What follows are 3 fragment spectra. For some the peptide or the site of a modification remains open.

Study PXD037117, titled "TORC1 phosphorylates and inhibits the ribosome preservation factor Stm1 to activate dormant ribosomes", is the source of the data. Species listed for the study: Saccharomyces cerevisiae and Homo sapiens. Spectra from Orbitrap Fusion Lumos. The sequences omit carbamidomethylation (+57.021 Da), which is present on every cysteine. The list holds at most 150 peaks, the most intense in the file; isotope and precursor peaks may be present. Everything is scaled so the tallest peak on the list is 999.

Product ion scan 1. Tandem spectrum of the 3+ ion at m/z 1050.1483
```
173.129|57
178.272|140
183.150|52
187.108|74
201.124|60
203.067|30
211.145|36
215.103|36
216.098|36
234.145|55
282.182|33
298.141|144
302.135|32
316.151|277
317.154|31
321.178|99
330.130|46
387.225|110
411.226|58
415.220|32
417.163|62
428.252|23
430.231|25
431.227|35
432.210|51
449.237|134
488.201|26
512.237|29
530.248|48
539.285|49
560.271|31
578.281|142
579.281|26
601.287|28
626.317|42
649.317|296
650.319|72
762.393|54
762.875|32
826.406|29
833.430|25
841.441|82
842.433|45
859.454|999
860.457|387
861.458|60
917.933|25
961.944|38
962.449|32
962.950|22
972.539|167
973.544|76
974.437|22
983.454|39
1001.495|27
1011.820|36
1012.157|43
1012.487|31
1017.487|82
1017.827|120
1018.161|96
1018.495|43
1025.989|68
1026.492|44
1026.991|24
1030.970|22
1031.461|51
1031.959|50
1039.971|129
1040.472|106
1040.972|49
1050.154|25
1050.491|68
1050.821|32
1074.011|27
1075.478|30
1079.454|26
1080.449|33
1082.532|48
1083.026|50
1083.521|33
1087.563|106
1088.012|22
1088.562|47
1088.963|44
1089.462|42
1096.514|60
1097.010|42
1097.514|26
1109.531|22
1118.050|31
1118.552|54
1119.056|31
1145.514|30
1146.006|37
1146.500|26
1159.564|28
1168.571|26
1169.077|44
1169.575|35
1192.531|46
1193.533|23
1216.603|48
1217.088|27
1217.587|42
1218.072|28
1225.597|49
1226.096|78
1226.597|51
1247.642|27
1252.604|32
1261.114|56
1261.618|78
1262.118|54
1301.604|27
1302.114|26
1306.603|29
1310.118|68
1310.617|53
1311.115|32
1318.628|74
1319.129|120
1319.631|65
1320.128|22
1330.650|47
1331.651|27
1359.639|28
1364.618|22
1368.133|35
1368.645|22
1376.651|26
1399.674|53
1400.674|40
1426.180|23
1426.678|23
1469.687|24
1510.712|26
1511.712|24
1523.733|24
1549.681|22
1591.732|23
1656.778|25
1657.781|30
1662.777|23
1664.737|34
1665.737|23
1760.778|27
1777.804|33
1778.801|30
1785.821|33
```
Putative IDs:
1) LSDVDANTAIKHEEQS[Phospho]NEDIPIAEQSSK [0.99]
Peaks accounted for:
a2	173.13
IP-CO internal	183.15
DV-CO internal	187.11
b2	201.12
SD internal	203.07
IP internal	211.15
DV internal	215.10
NT internal	216.10
y2	234.15
PIA internal	282.18
b3-H2O	298.14
SDV internal	302.14
b3	316.15
b3 M+1	317.15
y3	321.18
DVD internal	330.13
a4	387.23
PIAE internal	411.23
b4	415.22
SDVD internal	417.16
y8 2+	430.23
y4-H2O	431.23
y4-NH3	432.21
y4	449.24
b5-H2O	512.24
b5	530.25
PIAEQ internal	539.29
y5-H2O	560.27
y5	578.28
y5 M+1	579.28
b6	601.29
PIAEQS internal	626.32
y6	649.32
y6 M+1	650.32
b15 2+	826.41
y8-H2O	841.44
y8-NH3	842.43
y8	859.45
y8 M+1	860.46
y8 M+2	861.46
b17-H3PO4 2+	917.93
y17-H3PO4 2+	961.94
y17-H3PO4 2+ M+1	962.45
y17-H3PO4 2+ M+2	962.95
y9	972.54
y9 M+1	973.54
y26 3+	983.45
parent-H3PO4 3+	1017.49
parent-H3PO4 3+ M+1	1017.83
parent-H3PO4 3+ M+2	1018.16
parent-H3PO4 3+ M+3	1018.50
y18-H3PO4 2+	1025.99
y18-H3PO4 2+ M+1	1026.49
y18-H3PO4 2+ M+2	1026.99
b19-H3PO4 2+	1039.97
b19-H3PO4 2+ M+1	1040.47
b19-H3PO4 2+ M+2	1040.97
parent 3+	1050.15
parent 3+ M+1	1050.49
parent 3+ M+2	1050.82
b19-NH3 2+	1080.45
y19-H3PO4 2+	1082.53
y19-H3PO4 2+ M+1	1083.03
y19-H3PO4 2+ M+2	1083.52
y10	1087.56
y10 M+1	1088.56
b19 2+	1088.96
b19 2+ M+1	1089.46
b20-H3PO4 2+	1096.51
b20-H3PO4 2+ M+1	1097.01
b20-H3PO4 2+ M+2	1097.51
y20-H3PO4 2+	1118.05
y20-H3PO4 2+ M+1	1118.55
y20-H3PO4 2+ M+2	1119.06
y21-H3PO4 2+	1168.57
y21-H3PO4 2+ M+1	1169.08
y21-H3PO4 2+ M+2	1169.58
y11	1216.60
y11 M+1	1217.59
y22-H3PO4 2+	1225.60
y22-H3PO4 2+ M+1	1226.10
y22-H3PO4 2+ M+2	1226.60
b12-H2O	1247.64
y23-H3PO4 2+	1261.11
y23-H3PO4 2+ M+1	1261.62
y23-H3PO4 2+ M+2	1262.12
y24-H3PO4 2+	1318.63
y24-H3PO4 2+ M+1	1319.13
y24-H3PO4 2+ M+2	1319.63
y24-H3PO4 2+ M+3	1320.13
y12	1330.65
y12 M+1	1331.65
y13-H3PO4	1399.67
y13-H3PO4 M+1	1400.67
b14	1523.73
y15-H3PO4	1656.78
y15-H3PO4 M+1	1657.78
y16-H3PO4	1785.82

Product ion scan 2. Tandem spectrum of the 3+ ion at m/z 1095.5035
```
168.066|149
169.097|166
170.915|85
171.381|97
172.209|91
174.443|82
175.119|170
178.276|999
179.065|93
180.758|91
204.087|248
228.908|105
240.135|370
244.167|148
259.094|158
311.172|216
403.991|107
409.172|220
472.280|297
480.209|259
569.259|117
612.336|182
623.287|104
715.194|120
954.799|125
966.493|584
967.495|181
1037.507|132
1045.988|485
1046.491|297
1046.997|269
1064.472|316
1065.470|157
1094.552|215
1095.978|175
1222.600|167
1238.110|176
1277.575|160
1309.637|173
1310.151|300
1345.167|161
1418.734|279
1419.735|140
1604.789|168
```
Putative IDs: unknown

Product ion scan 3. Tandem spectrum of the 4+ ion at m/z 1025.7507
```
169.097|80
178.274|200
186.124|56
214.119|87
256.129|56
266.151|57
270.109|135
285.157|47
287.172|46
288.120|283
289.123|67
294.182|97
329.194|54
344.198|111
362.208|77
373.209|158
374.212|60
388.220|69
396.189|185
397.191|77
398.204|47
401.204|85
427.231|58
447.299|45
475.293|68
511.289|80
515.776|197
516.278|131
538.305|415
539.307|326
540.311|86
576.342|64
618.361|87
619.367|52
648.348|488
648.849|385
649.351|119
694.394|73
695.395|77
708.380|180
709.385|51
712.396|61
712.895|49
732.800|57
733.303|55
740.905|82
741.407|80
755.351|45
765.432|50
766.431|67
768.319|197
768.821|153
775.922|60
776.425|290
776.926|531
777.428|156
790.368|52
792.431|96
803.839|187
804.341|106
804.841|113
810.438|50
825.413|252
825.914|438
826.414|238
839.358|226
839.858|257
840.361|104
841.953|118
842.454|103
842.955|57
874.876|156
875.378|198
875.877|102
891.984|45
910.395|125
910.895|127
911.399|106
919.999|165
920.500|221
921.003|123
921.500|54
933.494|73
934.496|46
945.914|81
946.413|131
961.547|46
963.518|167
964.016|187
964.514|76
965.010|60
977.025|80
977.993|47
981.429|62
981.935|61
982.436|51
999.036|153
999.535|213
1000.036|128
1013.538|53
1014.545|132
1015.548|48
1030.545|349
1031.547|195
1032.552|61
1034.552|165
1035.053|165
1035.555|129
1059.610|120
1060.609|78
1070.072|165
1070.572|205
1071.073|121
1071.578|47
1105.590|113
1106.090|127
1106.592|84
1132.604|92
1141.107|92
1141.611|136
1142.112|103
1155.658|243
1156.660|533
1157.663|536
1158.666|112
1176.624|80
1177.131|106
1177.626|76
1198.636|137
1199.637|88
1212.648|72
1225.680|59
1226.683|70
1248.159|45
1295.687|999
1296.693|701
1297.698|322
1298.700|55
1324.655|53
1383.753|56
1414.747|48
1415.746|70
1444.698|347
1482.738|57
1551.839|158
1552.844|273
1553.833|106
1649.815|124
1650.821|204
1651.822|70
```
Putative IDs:
1) ITFITSFGGS[Phospho]DEEAAAAAAAAAASGVTTGKPPAPPQPGGPAPGR [0.75]
2) ITFITS[Phospho]FGGSDEEAAAAAAAAAASGVTTGKPPAPPQPGGPAPGR [0.20]
Peaks accounted for for the first candidate:
AAA internal	214.12
PPA internal	266.15
AAAA internal	285.16
TGK internal	287.17
y3	329.19
b3-H2O	344.20
b3	362.21
TTGK internal	388.22
a4	447.30
b4	475.29
y11 2+	515.78
y11 2+ M+1	516.28
b5	576.34
y14 2+	648.35
y14 2+ M+1	648.85
y14 2+ M+2	649.35
y8	708.38
y8 M+1	709.39
y15 2+	712.40
y15 2+ M+1	712.90
y16 2+	740.91
y16 2+ M+1	741.41
b7-H2O	792.43
b7	810.44
y18 2+	841.95
y18 2+ M+1	842.45
y18 2+ M+2	842.96
y20 2+	920.00
y20 2+ M+1	920.50
y20 2+ M+2	921.00
y20 2+ M+3	921.50
y10	933.49
y10 M+1	934.50
y21 2+	963.52
y21 2+ M+1	964.02
y21 2+ M+2	964.51
y21 2+ M+3	965.01
y22 2+	999.04
y22 2+ M+1	999.54
y22 2+ M+2	1000.04
y11	1030.55
y11 M+1	1031.55
y11 M+2	1032.55
y23 2+	1034.55
y23 2+ M+1	1035.05
y23 2+ M+2	1035.56
y24 2+	1070.07
y24 2+ M+1	1070.57
y24 2+ M+2	1071.07
y24 2+ M+3	1071.58
y25 2+	1105.59
y25 2+ M+1	1106.09
y25 2+ M+2	1106.59
y26-NH3 2+	1132.60
y26 2+	1141.11
y26 2+ M+1	1141.61
y26 2+ M+2	1142.11
y27 2+	1176.62
y27 2+ M+1	1177.13
y27 2+ M+2	1177.63
y13	1198.64
y13 M+1	1199.64
y14	1295.69
y14 M+1	1296.69
y14 M+2	1297.70
y14 M+3	1298.70